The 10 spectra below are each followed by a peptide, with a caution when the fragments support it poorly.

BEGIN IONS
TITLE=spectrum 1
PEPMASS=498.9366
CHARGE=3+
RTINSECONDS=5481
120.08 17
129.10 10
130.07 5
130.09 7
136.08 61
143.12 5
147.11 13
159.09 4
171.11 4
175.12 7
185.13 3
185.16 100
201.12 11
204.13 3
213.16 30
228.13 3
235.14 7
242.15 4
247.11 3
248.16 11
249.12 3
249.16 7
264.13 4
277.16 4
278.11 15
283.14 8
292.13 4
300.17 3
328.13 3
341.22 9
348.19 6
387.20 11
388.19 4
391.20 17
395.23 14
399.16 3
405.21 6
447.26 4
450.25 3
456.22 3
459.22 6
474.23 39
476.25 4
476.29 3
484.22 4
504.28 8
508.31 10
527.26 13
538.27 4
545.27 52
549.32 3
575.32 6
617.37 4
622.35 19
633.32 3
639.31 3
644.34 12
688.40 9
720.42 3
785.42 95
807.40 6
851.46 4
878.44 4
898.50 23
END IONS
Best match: VIQYLAYVASSH(ox)K 90%
Precursor neutral mass: 1493.788 Da
Explained peaks:
129.10 → y1-H2O
130.09 → y1-NH3
136.08 → immonium Y
143.12 → int. VA-CO
147.11 → y1
171.11 → int. VA
185.13 → int. LA
185.16 → a2
213.16 → b2
242.15 → int. IQ
249.16 → int. YL-CO
264.13 → y5-H2O++
277.16 → int. YL
283.14 → y2-NH3
292.13 → int. QY
300.17 → y2
328.13 → int. SSH(ox)
341.22 → b3
348.19 → int. YLA
387.20 → y3
399.16 → int. ASSH(ox)
405.21 → int. IQY
447.26 → int. LAYV
456.22 → y4-H2O
474.23 → y4
476.25 → int. QYLA
476.29 → a4
504.28 → b4
527.26 → y5-H2O
545.27 → y5
617.37 → b5
644.34 → y6
688.40 → b6
807.40 → y7
851.46 → b7
878.44 → y8

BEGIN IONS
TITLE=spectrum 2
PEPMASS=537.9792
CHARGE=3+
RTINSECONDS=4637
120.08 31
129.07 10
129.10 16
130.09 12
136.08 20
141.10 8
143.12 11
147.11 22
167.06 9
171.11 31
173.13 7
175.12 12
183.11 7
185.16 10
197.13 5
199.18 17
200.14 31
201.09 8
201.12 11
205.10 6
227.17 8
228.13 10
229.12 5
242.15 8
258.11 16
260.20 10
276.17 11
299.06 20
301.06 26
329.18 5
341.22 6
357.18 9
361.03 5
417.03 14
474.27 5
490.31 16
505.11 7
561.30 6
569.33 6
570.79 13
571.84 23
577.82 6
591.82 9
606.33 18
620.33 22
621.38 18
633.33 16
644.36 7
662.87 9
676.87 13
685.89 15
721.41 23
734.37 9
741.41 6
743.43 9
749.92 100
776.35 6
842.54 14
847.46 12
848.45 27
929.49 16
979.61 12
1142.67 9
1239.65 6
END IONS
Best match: unknown
Precursor neutral mass: 1610.916 Da

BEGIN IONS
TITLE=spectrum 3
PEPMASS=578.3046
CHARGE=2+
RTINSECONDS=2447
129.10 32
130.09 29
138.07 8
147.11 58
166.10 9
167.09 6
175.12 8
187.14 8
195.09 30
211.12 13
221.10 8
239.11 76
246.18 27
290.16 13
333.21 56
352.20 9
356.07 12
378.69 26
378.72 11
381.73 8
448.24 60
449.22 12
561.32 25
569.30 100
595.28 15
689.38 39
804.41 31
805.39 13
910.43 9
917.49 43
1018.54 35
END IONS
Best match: HTLN(deam)QIDSVK 95%
Precursor neutral mass: 1154.595 Da
Explained peaks:
129.10 → y1-H2O
130.09 → y1-NH3
147.11 → y1
211.12 → a2
221.10 → b2-H2O
239.11 → b2
246.18 → y2
333.21 → y3
352.20 → b3
448.24 → y4
449.22 → b4-H2O
561.32 → y5
569.30 → precursor-H2O++
595.28 → b5
689.38 → y6
804.41 → y7
805.39 → b7-H2O
910.43 → b8
917.49 → y8
1018.54 → y9

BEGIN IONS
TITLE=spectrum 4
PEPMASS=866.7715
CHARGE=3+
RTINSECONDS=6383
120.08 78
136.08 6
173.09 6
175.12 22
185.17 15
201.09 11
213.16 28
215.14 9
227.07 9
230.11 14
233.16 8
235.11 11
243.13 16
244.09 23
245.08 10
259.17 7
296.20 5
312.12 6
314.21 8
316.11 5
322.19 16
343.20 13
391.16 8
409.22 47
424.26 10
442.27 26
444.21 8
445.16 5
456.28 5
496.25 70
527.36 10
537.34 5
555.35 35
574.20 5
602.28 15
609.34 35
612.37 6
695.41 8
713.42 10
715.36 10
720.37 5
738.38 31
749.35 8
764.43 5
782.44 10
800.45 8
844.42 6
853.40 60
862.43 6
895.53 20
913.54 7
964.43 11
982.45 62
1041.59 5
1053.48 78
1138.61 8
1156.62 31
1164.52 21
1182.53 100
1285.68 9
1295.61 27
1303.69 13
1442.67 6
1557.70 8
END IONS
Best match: no peptide assigned
Precursor neutral mass: 2597.293 Da

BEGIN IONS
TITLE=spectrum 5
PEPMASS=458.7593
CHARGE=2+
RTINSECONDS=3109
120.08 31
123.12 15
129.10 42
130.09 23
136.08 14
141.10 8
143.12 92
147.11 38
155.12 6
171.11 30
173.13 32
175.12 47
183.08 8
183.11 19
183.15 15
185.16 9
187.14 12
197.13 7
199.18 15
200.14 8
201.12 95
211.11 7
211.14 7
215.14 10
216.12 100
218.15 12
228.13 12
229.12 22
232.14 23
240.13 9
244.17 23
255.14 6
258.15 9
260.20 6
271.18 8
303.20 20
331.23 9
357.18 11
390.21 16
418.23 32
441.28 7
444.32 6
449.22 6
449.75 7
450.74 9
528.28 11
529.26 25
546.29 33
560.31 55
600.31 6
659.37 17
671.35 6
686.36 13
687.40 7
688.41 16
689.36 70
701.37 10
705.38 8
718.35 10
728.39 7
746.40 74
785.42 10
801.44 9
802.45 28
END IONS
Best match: GLSIQN(deam)GVK 99%
Precursor neutral mass: 915.504 Da
Explained peaks:
129.10 → y1-H2O
130.09 → y1-NH3
143.12 → a2
147.11 → y1
171.11 → b2
240.13 → b3-H2O
258.15 → b3
303.20 → y3
357.18 → int. IQN(deam)
418.23 → y4
449.75 → precursor-H2O++
529.26 → y5-NH3
546.29 → y5
659.37 → y6
728.39 → y7-H2O
746.40 → y7

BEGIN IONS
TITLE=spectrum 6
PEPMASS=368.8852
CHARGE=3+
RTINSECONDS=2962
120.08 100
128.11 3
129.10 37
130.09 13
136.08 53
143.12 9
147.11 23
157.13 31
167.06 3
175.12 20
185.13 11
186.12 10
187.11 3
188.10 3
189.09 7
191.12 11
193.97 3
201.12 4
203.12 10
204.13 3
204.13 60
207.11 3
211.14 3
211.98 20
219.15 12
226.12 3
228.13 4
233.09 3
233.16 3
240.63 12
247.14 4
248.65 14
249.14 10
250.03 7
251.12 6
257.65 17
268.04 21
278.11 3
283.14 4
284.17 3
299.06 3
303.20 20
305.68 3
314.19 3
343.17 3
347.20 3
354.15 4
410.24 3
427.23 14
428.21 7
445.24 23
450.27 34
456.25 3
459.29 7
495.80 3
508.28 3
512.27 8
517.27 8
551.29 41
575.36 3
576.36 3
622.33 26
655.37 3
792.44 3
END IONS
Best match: NTK(me)SPLFVGK 85%
Precursor neutral mass: 1103.634 Da
Explained peaks:
120.08 → immonium F
129.10 → y1-H2O
130.09 → y1-NH3
147.11 → y1
186.12 → y2-H2O
187.11 → y2-NH3
188.10 → a2
204.13 → y2
303.20 → y3
427.23 → b4-H2O
428.21 → b4-NH3
445.24 → b4
450.27 → y4
495.80 → y9++
655.37 → b6

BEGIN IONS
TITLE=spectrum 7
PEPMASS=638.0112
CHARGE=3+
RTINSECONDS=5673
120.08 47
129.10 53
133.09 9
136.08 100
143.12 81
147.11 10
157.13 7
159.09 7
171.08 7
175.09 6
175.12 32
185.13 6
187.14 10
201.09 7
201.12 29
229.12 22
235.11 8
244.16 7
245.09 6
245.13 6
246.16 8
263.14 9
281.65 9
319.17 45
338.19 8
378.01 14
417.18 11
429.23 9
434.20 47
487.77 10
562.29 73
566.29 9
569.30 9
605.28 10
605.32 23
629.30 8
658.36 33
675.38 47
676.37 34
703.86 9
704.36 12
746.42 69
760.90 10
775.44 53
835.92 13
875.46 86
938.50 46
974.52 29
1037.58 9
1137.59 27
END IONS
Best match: VK(me)DFATVYVEAIKDSGR 85%
Precursor neutral mass: 1911.012 Da
Explained peaks:
120.08 → immonium F
136.08 → immonium Y
157.13 → int. AI-CO
175.12 → y1
185.13 → int. AI
201.09 → int. EA
201.12 → int. TV
229.12 → int. VE
263.14 → int. VY
281.65 → y5++
319.17 → y3
338.19 → y6++
417.18 → y4-NH3
429.23 → y8-H2O++
434.20 → y4
487.77 → y9++
562.29 → y5
569.30 → y10++
658.36 → b6-H2O
675.38 → y6
676.37 → b6
746.42 → y7
775.44 → b7
835.92 → y15++
875.46 → y8
938.50 → b8
974.52 → y9
1037.58 → b9
1137.59 → y10

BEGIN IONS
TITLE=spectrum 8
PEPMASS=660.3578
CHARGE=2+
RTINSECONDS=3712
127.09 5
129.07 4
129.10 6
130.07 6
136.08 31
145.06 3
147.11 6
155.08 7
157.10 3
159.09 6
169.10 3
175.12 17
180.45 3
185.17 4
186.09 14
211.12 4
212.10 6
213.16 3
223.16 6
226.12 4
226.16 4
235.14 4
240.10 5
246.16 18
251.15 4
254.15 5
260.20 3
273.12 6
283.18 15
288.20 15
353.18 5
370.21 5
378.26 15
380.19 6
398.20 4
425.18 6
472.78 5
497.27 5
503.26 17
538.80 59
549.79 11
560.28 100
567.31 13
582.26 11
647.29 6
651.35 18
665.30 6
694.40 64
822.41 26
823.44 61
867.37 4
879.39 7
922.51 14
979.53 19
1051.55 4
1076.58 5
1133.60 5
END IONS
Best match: VSGPGVEPH(ox)GVLR 65%; else VSGPGVEP(ox)HGVLR 5%
Precursor neutral mass: 1318.701 Da
Explained peaks under the best match:
127.09 → int. GP-CO
129.10 → int. GV-CO
145.06 → int. SG
155.08 → int. GP
157.10 → int. GV
169.10 → b2-H2O
175.12 → y1
185.17 → int. VL-CO
212.10 → int. GPG
213.16 → int. VL
226.12 → b3-H2O
254.15 → int. PGV
288.20 → y2
370.21 → a5
380.19 → b5-H2O
398.20 → b5
497.27 → b6
538.80 → y10++
567.31 → y11++
651.35 → precursor-H2O++
694.40 → y6
823.44 → y7
922.51 → y8
979.53 → y9
1133.60 → y11

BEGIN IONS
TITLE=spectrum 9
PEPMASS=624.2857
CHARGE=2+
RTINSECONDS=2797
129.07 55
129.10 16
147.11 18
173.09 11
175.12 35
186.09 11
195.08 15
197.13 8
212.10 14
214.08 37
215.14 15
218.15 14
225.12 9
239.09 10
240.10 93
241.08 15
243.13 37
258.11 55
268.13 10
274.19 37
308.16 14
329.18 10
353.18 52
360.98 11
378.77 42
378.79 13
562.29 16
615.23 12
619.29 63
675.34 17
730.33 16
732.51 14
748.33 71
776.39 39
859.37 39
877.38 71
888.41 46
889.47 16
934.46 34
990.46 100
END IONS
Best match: EQLEEE(me)EEAK 40%; else EQLEEEE(me)EAK 40%; else EQLEEEEE(me)AK 10%
Precursor neutral mass: 1246.557 Da
Explained peaks under the best match:
129.10 → y1-H2O
147.11 → y1
215.14 → int. LE-CO
218.15 → y2
225.12 → int. LE-H2O
240.10 → b2-H2O
241.08 → b2-NH3
243.13 → int. LE
258.11 → b2
329.18 → y3-H2O
353.18 → b3-H2O
619.29 → y5
730.33 → y6-H2O
748.33 → y6
859.37 → y7-H2O
877.38 → y7
990.46 → y8

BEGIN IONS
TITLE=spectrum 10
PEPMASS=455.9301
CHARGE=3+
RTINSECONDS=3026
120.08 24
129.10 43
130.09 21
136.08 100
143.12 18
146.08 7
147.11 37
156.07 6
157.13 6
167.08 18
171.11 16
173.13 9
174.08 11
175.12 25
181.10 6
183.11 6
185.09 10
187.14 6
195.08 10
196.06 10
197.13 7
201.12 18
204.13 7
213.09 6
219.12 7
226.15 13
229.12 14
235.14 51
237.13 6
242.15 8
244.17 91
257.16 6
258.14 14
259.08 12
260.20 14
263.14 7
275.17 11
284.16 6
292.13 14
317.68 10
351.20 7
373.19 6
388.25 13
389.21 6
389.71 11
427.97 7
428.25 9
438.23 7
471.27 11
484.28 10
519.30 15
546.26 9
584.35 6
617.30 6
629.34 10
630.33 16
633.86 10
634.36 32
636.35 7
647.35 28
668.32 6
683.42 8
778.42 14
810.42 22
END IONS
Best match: VAVEAK(me)NPADLPK 20%; else VAVEAKNPAD(me)LPK 15%
Precursor neutral mass: 1364.768 Da
Explained peaks under the best match:
129.10 → y1-H2O
130.09 → y1-NH3
143.12 → a2
147.11 → y1
171.11 → b2
226.15 → y2-H2O
244.17 → y2
484.28 → y9++
633.86 → y12++

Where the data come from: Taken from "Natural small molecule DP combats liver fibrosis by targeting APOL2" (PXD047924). Sample from Homo sapiens. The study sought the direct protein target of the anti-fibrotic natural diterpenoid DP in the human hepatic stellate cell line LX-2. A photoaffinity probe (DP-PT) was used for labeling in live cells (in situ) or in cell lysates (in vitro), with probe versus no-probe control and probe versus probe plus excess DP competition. Sample details: strain: LX-2; material: hepatic stellate cell lysate (in vitro labeling); comparison: 10 µM DP-PT probe versus no-probe control. Digestion: trypsin. Tandem mass spectra were obtained on Q Exactive by means of HCD fragmentation.